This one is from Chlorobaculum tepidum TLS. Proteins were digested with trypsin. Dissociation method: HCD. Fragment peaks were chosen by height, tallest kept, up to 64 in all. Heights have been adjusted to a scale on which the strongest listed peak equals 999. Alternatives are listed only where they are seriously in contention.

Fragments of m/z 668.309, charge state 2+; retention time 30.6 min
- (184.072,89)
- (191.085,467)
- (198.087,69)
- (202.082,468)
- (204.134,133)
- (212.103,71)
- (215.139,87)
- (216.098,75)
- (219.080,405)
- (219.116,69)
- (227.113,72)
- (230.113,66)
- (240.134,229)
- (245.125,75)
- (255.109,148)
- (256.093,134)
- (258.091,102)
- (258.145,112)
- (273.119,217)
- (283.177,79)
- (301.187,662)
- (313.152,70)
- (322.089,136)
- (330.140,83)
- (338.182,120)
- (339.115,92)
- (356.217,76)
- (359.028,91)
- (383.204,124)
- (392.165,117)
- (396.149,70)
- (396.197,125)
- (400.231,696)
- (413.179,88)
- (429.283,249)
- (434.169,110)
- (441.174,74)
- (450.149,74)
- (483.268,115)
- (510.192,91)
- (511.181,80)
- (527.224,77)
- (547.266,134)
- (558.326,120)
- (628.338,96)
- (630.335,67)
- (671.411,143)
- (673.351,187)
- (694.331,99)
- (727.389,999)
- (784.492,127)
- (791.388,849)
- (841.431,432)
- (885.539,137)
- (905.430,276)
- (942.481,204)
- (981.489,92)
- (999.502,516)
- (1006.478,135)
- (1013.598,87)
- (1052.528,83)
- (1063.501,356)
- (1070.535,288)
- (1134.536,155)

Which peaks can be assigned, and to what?
400.23 = y(3), 547.27 = y(4), 694.33 = y(5), 791.39 = y(6), 396.20 = y(6) 2+, 905.43 = y(7), 1006.48 = y(8), 1063.50 = y(9), 1134.54 = y(10), 202.08 = b(2), 273.12 = b(3), 330.14 = b(4), 383.20 = y(3)-NH3, 483.27 = y(4)-CH4SO, 630.34 = y(5)-CH4SO, 727.39 = y(6)-CH4SO, 841.43 = y(7)-CH4SO, 942.48 = y(8)-CH4SO, 999.50 = y(9)-CH4SO, 1070.54 = y(10)-CH4SO, 184.07 = b(2)-H2O, 255.11 = b(3)-H2O, 256.09 = b(3)-NH3, 413.18 = b(5)-H2O, 527.22 = b(6)-H2O, 245.13 = a(3), 198.09 = int SAG-H2O, 212.10 = int AGT-H2O, 216.10 = int SAG, 230.11 = int AGT, 313.15 = int TNP, 392.17 = int PFM[Oxidation]

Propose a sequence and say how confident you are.
NSAGTNPFM[Oxidation]PQR (confident, 99%)

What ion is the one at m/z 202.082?
At m/z 202.082: b(2), corresponding to the first 2 residues (NS), charge 1+.